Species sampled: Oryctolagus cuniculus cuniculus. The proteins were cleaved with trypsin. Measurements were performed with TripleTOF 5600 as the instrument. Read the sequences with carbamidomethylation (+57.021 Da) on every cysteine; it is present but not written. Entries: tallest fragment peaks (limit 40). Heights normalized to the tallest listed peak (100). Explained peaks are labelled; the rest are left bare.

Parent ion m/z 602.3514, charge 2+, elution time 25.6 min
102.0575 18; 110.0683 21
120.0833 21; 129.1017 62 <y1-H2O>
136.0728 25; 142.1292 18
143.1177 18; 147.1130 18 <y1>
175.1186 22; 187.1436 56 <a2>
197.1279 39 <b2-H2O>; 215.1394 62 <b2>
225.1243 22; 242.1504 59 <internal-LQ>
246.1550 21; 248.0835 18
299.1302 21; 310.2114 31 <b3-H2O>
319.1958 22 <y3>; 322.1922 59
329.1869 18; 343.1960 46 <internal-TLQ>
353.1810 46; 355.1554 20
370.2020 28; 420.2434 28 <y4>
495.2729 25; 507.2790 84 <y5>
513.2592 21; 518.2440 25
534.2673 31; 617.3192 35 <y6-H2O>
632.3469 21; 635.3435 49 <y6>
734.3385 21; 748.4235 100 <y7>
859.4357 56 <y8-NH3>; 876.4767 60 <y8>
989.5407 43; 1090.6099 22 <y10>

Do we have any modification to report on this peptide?
No.

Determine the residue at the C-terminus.
Lysine, symbol K.

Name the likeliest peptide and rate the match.
ITLQIQSTTAK
Certainty: confident
Runners-up: n/a

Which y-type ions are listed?
y1, y3, y4, y5, y6, y7, y8 and y10.